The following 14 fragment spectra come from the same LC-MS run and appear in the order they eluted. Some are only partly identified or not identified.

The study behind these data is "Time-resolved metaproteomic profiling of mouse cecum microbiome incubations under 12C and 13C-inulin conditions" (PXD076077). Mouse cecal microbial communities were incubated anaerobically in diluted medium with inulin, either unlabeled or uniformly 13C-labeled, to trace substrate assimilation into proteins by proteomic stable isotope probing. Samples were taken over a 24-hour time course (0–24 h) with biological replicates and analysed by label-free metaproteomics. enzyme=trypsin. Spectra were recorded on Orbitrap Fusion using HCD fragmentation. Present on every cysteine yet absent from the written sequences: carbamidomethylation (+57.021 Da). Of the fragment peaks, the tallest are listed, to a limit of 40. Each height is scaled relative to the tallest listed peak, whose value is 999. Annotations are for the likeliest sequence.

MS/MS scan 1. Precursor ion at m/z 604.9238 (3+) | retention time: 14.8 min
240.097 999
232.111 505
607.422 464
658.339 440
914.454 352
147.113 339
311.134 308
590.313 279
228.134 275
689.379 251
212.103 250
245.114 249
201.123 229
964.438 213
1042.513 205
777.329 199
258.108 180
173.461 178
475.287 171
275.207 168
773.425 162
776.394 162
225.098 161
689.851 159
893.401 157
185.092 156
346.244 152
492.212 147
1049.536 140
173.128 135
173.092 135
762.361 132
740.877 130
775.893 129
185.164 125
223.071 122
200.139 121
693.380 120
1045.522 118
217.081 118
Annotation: [(147.113, "y1 +K"), (275.207, "y2 +K"), (762.361, "y6"), (893.401, "y7 +M"), (964.438, "y8 +A"), (777.329, "y14^2+"), (232.111, "a2")]
Peptide call: CVSGCGDIAMDEENKK
Reliability: 0.90
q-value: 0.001
Termini: one end was not made by the enzyme

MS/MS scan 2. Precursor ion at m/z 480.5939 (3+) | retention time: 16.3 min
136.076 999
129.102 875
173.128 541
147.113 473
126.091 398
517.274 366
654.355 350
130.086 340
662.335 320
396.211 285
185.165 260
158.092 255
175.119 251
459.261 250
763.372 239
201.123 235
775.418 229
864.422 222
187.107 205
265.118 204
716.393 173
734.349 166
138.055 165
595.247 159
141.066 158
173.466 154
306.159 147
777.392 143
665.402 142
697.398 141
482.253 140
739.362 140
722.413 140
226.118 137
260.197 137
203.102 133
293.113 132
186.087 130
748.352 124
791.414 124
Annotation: [(147.113, "y1 +K"), (654.355, "b6"), (791.414, "b7 +H"), (396.211, "b7^2+"), (517.274, "b9^2+ +IE"), (129.102, "y1-H2O"), (130.086, "y1-NH3"), (662.335, "y11-NH3^2+"), (459.261, "precursor-CH4SO^3+")]
Peptide call: VRPD[+14.0157]TAHIELM[+15.9949]K
Reliability: 0.25
Could also be: VR[+14.0157]PDTAHIELM[+15.9949]K (0.15); something unlisted (0.60)

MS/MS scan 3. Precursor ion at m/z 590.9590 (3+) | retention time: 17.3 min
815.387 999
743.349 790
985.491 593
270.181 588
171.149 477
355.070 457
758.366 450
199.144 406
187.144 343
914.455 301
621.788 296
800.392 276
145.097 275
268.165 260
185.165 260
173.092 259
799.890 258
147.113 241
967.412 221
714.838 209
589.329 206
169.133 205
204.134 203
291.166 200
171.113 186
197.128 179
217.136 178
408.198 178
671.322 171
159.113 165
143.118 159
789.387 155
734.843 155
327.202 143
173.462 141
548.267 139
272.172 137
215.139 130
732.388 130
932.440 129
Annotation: [(147.113, "y1 +K"), (204.134, "y2 +G"), (291.166, "y3 +S"), (548.267, "y5 +QQ[+0.9840]"), (732.388, "y7 +AL"), (621.788, "y12^2+"), (671.322, "y13^2+ +V"), (714.838, "y14^2+ +S"), (743.349, "y15^2+ +G"), (799.890, "y16^2+ +I"), (173.092, "b2 +AT"), (734.843, "y15-NH3^2+"), (268.165, "b3-H2O"), (145.097, "a2"), (800.392, "y16^2+ 13C")]
Peptide call: ATIGSVGNSDHALQQ[+0.9840]SGK
Reliability: 0.50
Could also be: ATIGSVGNSDHALQ[+0.9840]QSGK (0.50)

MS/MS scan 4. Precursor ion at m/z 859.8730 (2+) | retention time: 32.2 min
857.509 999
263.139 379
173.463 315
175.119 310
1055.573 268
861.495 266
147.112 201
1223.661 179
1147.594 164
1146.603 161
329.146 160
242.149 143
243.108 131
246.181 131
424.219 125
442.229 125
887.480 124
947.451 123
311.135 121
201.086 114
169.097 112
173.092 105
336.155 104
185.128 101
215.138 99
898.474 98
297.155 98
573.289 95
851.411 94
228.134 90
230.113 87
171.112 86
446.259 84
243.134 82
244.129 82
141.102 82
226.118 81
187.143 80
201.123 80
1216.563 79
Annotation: no assignments
Peptide call: unassigned

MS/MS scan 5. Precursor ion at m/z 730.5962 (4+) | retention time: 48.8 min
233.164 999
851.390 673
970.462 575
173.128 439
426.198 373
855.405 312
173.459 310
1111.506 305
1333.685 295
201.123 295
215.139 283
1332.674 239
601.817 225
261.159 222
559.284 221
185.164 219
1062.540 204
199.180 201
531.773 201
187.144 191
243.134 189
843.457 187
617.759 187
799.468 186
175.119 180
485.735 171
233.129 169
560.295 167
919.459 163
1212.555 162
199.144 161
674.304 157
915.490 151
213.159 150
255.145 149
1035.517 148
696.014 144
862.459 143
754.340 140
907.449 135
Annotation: [(754.340, "y7"), (851.390, "y8 +P"), (426.198, "y8^2+"), (1111.506, "y10 +PY"), (1212.555, "y11 +T"), (261.159, "b2 +FI"), (233.164, "a2")]
Peptide call: FIGLNNHPEMGHM[+15.9949]LVTPYPGDNYTGK picked at isotope +1
Reliability: 0.30
Could also be: FIGLNNHPEM[+15.9949]GHMLVTPYPGDNYTGK picked at isotope +1 (0.25); something unlisted (0.45)

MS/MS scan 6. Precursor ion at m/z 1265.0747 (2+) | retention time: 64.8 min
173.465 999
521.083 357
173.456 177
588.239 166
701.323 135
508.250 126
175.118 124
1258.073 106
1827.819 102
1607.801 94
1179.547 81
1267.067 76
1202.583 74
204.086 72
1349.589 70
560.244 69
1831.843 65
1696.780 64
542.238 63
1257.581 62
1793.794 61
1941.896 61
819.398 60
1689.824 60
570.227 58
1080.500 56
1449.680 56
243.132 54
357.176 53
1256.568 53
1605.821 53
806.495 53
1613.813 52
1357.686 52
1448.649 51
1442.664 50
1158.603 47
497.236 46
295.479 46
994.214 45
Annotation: [(175.118, "y1 +R"), (508.250, "y4 +EFG"), (819.398, "y7 +PVD"), (1349.589, "y12"), (1448.649, "y13 +V"), (1696.780, "y15 +TF"), (1827.819, "y16 +M"), (588.239, "b5"), (701.323, "b6 +I"), (1179.547, "b10"), (570.227, "b5-H2O"), (560.244, "a5")]
Peptide call: EGTYHIMTFVAENSEPVDEFGR picked at isotope +1
Reliability: 0.90
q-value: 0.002

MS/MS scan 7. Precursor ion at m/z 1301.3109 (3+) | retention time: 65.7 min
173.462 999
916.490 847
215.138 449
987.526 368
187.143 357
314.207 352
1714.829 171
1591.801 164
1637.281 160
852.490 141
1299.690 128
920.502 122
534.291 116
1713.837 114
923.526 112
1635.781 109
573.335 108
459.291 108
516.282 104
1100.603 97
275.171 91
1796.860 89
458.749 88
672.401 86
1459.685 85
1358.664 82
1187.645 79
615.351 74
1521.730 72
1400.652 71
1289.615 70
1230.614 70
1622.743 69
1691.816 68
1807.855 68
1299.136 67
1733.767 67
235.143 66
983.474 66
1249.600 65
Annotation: [(275.171, "y2 +QK"), (459.291, "y4 +AL"), (573.335, "y5 +N"), (672.401, "y6 +V"), (916.490, "y8 +PM[+15.9949]"), (458.749, "y8^2+"), (987.526, "y9 +A"), (1100.603, "y10 +L"), (1187.645, "y11 +S"), (1807.855, "y17"), (983.474, "y19^2+ +SA"), (215.138, "b2 +TI"), (314.207, "b3 +V"), (534.291, "b5 +YG"), (852.490, "y8-CH4SO"), (923.526, "y9-CH4SO"), (516.282, "b5-H2O"), (615.351, "b6-H2O"), (187.143, "a2")]
Peptide call: TIVYGVNDDTLTADDKIVSAGSCTTNSLAPM[+15.9949]VNALQK picked at isotope +3
Reliability: 0.90
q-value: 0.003

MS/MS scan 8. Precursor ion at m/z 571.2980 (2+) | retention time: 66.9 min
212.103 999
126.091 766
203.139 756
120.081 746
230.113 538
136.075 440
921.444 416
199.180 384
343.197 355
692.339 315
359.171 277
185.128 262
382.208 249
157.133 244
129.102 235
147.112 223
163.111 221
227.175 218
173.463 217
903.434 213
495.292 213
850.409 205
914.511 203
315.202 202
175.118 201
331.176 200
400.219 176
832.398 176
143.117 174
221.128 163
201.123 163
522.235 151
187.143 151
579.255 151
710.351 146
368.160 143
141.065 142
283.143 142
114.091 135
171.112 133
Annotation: [(203.139, "y2 +LA"), (230.113, "b3 +GAT"), (710.351, "b7"), (185.128, "y2-H2O"), (212.103, "b3-H2O"), (359.171, "b4-H2O"), (522.235, "b5-H2O"), (579.255, "b6-H2O"), (692.339, "b7-H2O"), (850.409, "b9-H2O"), (921.444, "b10-H2O"), (143.117, "int GI-CO"), (171.112, "int GI"), (343.197, "int IGTA"), (368.160, "int FYG"), (120.081, "imm. F"), (136.075, "imm. Y")]
Peptide call: GATFYGIGTALA
Reliability: 0.90
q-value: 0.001
Termini: one end was not made by the enzyme

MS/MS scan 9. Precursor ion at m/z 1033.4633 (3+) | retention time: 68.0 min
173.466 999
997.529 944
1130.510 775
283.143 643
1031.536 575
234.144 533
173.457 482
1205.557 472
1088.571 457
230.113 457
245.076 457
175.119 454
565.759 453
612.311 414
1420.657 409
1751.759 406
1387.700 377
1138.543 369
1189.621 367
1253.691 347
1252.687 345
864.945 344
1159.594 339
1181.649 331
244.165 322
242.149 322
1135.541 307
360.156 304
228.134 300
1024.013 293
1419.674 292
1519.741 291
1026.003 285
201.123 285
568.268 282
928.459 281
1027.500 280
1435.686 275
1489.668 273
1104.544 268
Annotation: [(1130.510, "y10"), (565.759, "y10^2+"), (1489.668, "y13 +PFD"), (245.076, "b2 +ED")]
Peptide call: EDIEFALGSHYQDTPFDPFGHGTEEEK picked at isotope +3
Reliability: 0.60
Could also be: something unlisted (0.40)

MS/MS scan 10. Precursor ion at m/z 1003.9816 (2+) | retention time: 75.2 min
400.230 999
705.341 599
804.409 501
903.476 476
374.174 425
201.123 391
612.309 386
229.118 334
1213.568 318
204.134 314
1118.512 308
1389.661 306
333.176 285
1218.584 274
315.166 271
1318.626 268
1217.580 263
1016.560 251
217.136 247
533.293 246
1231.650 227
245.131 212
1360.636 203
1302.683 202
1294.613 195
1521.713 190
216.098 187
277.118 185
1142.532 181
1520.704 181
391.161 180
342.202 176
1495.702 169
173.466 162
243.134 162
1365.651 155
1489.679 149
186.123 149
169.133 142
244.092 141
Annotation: no assignments
Peptide call: unidentified

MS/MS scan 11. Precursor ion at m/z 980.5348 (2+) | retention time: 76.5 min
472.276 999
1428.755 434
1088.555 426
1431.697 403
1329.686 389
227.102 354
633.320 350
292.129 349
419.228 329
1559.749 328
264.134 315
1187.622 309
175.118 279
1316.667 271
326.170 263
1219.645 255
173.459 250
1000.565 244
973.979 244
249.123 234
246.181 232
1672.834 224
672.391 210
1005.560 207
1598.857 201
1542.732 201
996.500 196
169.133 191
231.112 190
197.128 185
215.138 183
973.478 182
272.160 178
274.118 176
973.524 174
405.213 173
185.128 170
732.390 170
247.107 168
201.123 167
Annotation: [(246.181, "y2 +VK"), (472.276, "y4 +PE"), (672.391, "y6 +SL"), (1000.565, "y9 +TNL"), (1329.686, "y12 +DDV"), (1428.755, "y13 +V"), (1598.857, "y15 +GI"), (249.123, "b2 +FT"), (419.228, "b4 +IG"), (231.112, "b2-H2O"), (272.160, "int TIG"), (326.170, "int PEV")]
Peptide call: FTIGIVDDVTNLSLPEVK
Reliability: 0.99
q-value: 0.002

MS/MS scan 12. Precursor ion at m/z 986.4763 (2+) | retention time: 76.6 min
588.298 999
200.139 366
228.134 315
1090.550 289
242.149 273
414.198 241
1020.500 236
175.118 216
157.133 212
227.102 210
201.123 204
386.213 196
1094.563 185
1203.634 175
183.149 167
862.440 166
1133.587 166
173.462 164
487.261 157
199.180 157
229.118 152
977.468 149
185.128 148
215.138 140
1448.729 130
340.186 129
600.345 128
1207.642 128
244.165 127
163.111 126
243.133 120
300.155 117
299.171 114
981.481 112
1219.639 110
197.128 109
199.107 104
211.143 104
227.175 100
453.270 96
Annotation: [(175.118, "y1 +R"), (386.213, "y3 +PN"), (487.261, "y4 +T"), (600.345, "y5 +I"), (862.440, "y7 +FD"), (977.468, "y8 +D"), (1090.550, "y9 +L"), (1203.634, "y10 +I"), (185.128, "b2 +AL"), (242.149, "b3 +G"), (157.133, "a2")]
Peptide call: ALGMDDYILDFDITPNR picked at isotope +3
Reliability: 0.99
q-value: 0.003

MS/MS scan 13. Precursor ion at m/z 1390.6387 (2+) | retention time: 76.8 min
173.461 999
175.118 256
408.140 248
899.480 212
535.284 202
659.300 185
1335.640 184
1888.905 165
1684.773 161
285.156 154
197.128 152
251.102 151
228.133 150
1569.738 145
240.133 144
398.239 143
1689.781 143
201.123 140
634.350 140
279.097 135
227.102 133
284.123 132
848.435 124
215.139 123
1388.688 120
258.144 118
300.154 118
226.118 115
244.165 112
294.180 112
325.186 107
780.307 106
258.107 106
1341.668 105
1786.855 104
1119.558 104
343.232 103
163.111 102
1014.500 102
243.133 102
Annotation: [(175.118, "y1 +R"), (535.284, "y5"), (634.350, "y6 +V"), (848.435, "y8 +VD"), (1119.558, "y11 +GDV"), (1335.640, "y13 +SE"), (1569.738, "y15 +SF"), (1684.773, "y16 +D"), (279.097, "b2 +DY"), (408.140, "b3 +E"), (780.307, "b7"), (251.102, "a2"), (240.133, "int VTG-H2O"), (258.144, "int VTG")]
Peptide call: DYEVGSEITVDSFSEGDVVDVTGTTR picked at isotope +3
Reliability: 0.90
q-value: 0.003

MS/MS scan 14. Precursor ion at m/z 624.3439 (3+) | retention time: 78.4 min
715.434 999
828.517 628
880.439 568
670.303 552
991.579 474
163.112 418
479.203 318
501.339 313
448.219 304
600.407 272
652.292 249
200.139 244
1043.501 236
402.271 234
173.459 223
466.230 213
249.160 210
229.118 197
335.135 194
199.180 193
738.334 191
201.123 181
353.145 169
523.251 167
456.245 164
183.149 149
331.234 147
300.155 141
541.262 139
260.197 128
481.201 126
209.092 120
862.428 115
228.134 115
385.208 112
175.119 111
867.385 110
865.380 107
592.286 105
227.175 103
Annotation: [(260.197, "y2 +LK"), (331.234, "y3 +A"), (402.271, "y4 +A"), (501.339, "y5 +V"), (600.407, "y6 +V"), (715.434, "y7 +D"), (828.517, "y8 +L"), (991.579, "y9 +Y"), (209.092, "b2-H2O"), (385.208, "int DVVA")]
Peptide call: EPGAQGEPLYLDVVAALK picked at isotope +1
Reliability: 0.90
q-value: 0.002